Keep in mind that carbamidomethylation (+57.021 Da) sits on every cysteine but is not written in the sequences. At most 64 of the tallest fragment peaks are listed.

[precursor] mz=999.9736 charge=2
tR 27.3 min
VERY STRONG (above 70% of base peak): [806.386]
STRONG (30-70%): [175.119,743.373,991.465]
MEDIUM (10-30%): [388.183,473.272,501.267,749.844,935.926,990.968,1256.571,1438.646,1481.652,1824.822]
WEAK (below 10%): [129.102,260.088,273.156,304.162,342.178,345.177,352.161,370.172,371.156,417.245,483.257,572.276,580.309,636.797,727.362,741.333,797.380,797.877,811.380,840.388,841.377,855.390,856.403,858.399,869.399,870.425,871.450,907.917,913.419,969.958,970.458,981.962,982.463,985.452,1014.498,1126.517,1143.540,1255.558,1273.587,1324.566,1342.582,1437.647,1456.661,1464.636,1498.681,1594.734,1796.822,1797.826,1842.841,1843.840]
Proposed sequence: KGSDIPEEERDYYLER, probability 99%
Modified residues: none; Precursor error: -0.2 ppm; Explained intensity: 82%; Protein's organism: Prevotella intermedia; Precursor neutral mass: 1997.933 Da; Residues the ladder does not order: G2-S3, P6-E7
Assignments: y1 (175.119), int GSD (260.088), b3 (273.156), y2 (304.162), b4-H2O (370.172), b4-NH3 (371.156), b4 (388.183), y3 (417.245), a5 (473.272), b5-H2O (483.257), b5 (501.267), y8^2 (572.276), y4 (580.309), y9^2 (636.797), b7 (727.362), y11-NH3^2 (741.333), y5 (743.373), y11^2 (749.844), y12-H2O^2 (797.380), y12-NH3^2 (797.877), y12^2 (806.386), y6-H2O (840.388), y6-NH3 (841.377), y13-NH3^2 (855.390), b8 (856.403), y6 (858.399), y15^2 (935.926), b9 (985.452), precursor-H2O^2 (990.968), precursor-NH3^2 (991.465), y7 (1014.498), y8-NH3 (1126.517), y8 (1143.540), y9-NH3 (1255.558), b11 (1256.571), y11-NH3 (1481.652), y11 (1498.681), y12-NH3 (1594.734), b15 (1824.822)

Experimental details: Sample species: Prevotella intermedia ATCC 25611 = DSM 20706. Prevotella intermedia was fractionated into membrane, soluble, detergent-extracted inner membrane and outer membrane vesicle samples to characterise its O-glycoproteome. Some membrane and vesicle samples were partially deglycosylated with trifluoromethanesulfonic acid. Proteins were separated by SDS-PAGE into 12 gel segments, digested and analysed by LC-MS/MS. Sample details: strain: ATCC 25611. enzyme=trypsin. The spectra were recorded on Orbitrap Fusion Lumos.